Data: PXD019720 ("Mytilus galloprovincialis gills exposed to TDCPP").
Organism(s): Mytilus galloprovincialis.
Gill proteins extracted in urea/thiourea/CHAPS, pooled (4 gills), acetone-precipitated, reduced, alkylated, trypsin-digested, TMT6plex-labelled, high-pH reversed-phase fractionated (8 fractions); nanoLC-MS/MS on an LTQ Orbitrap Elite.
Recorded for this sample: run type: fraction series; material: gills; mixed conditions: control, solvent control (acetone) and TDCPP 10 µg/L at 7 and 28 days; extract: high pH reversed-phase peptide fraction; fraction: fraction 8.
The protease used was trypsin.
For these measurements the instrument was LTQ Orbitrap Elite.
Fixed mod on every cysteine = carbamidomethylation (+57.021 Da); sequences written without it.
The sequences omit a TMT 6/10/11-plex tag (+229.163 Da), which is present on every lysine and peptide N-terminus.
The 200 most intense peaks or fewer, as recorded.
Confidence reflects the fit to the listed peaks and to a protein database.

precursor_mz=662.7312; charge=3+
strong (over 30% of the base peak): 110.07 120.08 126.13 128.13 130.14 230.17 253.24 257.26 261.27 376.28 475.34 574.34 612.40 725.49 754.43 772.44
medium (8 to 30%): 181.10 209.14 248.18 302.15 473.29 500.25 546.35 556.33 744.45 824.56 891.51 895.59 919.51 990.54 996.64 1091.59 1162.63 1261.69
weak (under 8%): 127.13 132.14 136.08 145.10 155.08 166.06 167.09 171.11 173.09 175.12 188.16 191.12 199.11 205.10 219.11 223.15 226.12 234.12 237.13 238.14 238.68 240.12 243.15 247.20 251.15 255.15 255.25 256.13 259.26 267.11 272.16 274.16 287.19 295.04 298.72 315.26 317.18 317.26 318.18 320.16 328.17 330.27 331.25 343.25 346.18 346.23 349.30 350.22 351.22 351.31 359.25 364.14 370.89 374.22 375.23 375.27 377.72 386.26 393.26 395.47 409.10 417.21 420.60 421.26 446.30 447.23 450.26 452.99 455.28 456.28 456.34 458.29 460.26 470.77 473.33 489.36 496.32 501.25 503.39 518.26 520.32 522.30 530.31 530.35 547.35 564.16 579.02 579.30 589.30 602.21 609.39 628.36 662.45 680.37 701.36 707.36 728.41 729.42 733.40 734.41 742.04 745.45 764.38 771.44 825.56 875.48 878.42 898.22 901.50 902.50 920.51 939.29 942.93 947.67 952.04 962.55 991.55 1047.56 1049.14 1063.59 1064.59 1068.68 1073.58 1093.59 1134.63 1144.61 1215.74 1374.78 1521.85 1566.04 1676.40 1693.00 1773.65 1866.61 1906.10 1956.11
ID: GSVTPTFATAVLHVK
Match confidence: 99%
Other possibilities: n/a
Modifications: only the fixed ones | Calculated monoisotopic mass: 1985.1715 Da | Mass error: +0.1 ppm | Bonds covered: 13 of 14 | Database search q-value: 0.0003 | Neutral mass: 1985.172 Da
Labelled peaks:
* 110.07 = imm(H)
* 120.08 = imm(F)
* 126.13 = tag reporter
* 127.13 = tag reporter
* 128.13 = tag reporter
* 130.14 = tag reporter
* 145.10 = internal AT-28
* 155.08 = internal AT-18
* 171.11 = internal AV
* 173.09 = internal AT
* 181.10 = internal TP-18
* 191.12 = internal FA-28
* 199.11 = internal TP
* 209.14 = internal HV-28
* 219.11 = internal FA
* 223.15 = internal LH-28
* 230.17 = tag ion
* 237.13 = internal HV
* 238.14 = internal HV iso1
* 251.15 = internal LH
* 272.16 = internal TAV
* 287.19 = b1
* 302.15 = internal TFA-18
* 320.16 = internal TFA
* 328.17 = internal PTF-18
* 346.18 = internal PTF
* 346.23 = a2
* 350.22 = internal VLH
* 351.22 = internal VLH iso1
* 359.25 = y1-17
* 374.22 = b2
* 375.23 = b2 iso1
* 376.28 = y1
* 417.21 = internal PTFA
* 421.26 = internal AVLH
* 447.23 = internal TPTF
* 455.28 = b3-18
* 456.28 = b3-18 iso1
* 473.29 = b3
* 475.34 = y2
* 518.26 = internal PTFAT
* 546.35 = a4
* 547.35 = a4 iso1
* 556.33 = b4-18
* 574.34 = b4
* 589.30 = internal PTFATA
* 612.40 = y3
* 725.49 = y4
* 744.45 = a6
* 745.45 = a6 iso1
* 754.43 = b6-18
* 772.44 = b6
* 824.56 = y5
* 825.56 = y5 iso1
* 891.51 = a7
* 895.59 = y6
* 901.50 = b7-18
* 902.50 = b7-18 iso1
* 919.51 = b7
* 920.51 = b7 iso1
* 962.55 = a8
* 990.54 = b8
* 991.55 = b8 iso1
* 996.64 = y7
* 1063.59 = a9
* 1073.58 = b9-18
* 1091.59 = b9
* 1134.63 = a10
* 1144.61 = b10-18
* 1162.63 = b10
* 1261.69 = b11
* 1374.78 = b12